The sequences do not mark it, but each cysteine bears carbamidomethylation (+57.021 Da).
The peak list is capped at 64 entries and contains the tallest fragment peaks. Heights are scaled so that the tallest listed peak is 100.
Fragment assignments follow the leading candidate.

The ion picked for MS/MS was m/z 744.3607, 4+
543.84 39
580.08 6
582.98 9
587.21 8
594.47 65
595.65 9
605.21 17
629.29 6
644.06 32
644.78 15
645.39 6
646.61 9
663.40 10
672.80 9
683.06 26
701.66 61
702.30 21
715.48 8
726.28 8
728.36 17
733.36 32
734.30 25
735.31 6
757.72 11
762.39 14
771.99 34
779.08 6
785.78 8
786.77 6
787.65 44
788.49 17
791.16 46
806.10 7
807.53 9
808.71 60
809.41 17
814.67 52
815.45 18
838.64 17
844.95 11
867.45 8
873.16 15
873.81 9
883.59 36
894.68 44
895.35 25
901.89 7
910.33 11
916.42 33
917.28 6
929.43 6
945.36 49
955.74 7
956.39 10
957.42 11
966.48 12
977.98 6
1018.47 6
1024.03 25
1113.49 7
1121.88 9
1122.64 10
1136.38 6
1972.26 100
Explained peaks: 762.39 = y7; 543.84 = y10(2+); 594.47 = y11(2+); 644.06 = y12(2+); 701.66 = y13(2+); 808.71 = y15(2+); 873.16 = y16(2+); 683.06 = y18(3+); 1121.88 = y20(2+); 771.99 = y21(3+); 791.16 = y22(3+); 814.67 = y23(3+); 867.45 = y25(3+); 916.42 = y26(3+); 605.21 = b6; 733.36 = b8; 929.43 = b10; 787.65 = b15(2+); 844.95 = b16(2+); 894.68 = b17(2+); 945.36 = b18(2+); 587.21 = b6-H2O; 715.48 = b8-H2O; 957.42 = y17-NH3(2+) or y17-H2O(2+)
Call: DIFSAAGAPVDWEDVDVTPVKGPDGNFR
ID confidence: 99%
Mods: none | Formula: C133H196N34O44 | Calculated monoisotopic mass: 2973.4145 Da | Matched intensity: 57% | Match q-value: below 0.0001 | Neutral mass: 2973.414 Da | Order not shown by the fragments: D1-I2, S4-A5, P9-V10, D11-W12, D14-V15, P19-K21, G22-R28

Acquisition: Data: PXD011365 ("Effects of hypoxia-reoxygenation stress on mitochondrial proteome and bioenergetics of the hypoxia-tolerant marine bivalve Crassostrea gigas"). In terms of species, the sample is from Magallana gigas. Conditions of this sample: material: gill mitochondria; extract: phosphoprotein-enriched mitochondrial proteins. The peptides come from proteins digested with trypsin. Expect fragment mass errors of up to 0.5 m/z.